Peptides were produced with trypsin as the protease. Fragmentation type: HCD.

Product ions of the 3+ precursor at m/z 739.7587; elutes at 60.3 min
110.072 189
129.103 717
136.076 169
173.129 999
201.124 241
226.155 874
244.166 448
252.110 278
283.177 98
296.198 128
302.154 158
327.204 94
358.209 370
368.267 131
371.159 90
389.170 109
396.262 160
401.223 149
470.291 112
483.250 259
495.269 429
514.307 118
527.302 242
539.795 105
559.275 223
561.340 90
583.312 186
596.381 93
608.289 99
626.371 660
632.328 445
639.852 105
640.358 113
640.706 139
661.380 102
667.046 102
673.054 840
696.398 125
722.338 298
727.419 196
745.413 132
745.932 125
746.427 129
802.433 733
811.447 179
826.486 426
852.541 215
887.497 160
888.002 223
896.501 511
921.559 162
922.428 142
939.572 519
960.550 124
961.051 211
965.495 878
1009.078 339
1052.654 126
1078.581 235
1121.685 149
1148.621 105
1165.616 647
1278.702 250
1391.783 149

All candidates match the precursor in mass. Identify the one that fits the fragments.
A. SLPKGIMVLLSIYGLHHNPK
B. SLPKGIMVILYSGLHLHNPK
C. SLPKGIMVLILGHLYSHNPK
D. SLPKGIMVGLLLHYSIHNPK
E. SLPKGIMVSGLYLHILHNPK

A - SLPKGIMVLLSIYGLHHNPK.

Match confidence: 0.99
Identified fragments: y2 244.166, y3 358.209, y4 495.269, y5 632.328, y6 745.413, y7 802.433, y8 965.495, y8++ 483.250, y9 1078.581, y9++ 539.795, y10 1165.616, y10++ 583.312, y11 1278.702, y11++ 639.852, y12 1391.783, y12++ 696.398, y13++ 745.932, y14++ 811.447, y16++ 896.501, y17++ 960.550, y17+++ 640.706, y18++ 1009.078, y18+++ 673.054, b2 201.124, b6 596.381, b7 727.419, b8 826.486, b9 939.572, b9++ 470.291, b10 1052.654, y1-H2O 129.103, y2-H2O 226.155, y16-H2O++ 887.497, b9-H2O 921.559, b11-H2O 1121.685, b11-H2O++ 561.340, a2 173.129, int. HN 252.110, int. PKG 283.177, int. GIM 302.154, int. HHN 389.170, int. LPKG 396.262, int. GIMV 401.223, int. PKGIM 527.302, int. PKGIMV 626.371, imm H 110.072, imm Y 136.076, y11++ M+1 640.358, y16-H2O++ M+1 888.002, y17++ M+1 961.051